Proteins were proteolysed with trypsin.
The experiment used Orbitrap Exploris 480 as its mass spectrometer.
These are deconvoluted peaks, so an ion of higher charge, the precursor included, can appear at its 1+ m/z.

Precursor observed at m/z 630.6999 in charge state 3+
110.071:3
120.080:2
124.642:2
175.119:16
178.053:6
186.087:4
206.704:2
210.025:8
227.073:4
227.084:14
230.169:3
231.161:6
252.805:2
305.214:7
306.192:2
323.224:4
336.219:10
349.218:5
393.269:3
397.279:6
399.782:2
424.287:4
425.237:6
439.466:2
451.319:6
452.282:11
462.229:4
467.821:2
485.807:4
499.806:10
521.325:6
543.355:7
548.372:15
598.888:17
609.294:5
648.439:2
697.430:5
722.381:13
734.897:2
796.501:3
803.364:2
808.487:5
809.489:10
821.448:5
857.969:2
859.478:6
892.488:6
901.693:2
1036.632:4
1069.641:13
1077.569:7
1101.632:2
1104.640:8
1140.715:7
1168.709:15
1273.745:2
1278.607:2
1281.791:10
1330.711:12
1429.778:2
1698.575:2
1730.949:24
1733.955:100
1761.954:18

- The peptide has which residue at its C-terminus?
  The residue is arginine (R).

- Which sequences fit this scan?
  [TMTpro]-RVPGVGQAVLFGTER
Est. probability: 0.99

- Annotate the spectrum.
  175.12: y1
462.23: y4
609.29: y5
722.38: y6
821.45: y7
892.49: y8
1077.57: y10
1330.71: y13
1429.78: y14
231.16: b1++
499.81: b7++
1069.64: b8
1168.71: b9
1281.79: b10
543.36: b2-NH3
697.43: b4-NH3
349.22: b4-NH3++
796.50: b5-NH3
1140.72: a9
120.08: Imm-F
305.21: intact tag

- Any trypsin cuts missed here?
  Yes: after R1 (1 in all).

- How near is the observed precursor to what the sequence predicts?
  The calculated m/z comes out at 630.7009, for an error of -1.5 ppm.

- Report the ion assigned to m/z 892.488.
  Peak at m/z 892.488, assigned y8: the last 8 residues (AVLFGTER), charge 1+.

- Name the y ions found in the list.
  y1, y4, y5, y6, y7, y8, y10, y13 and y14.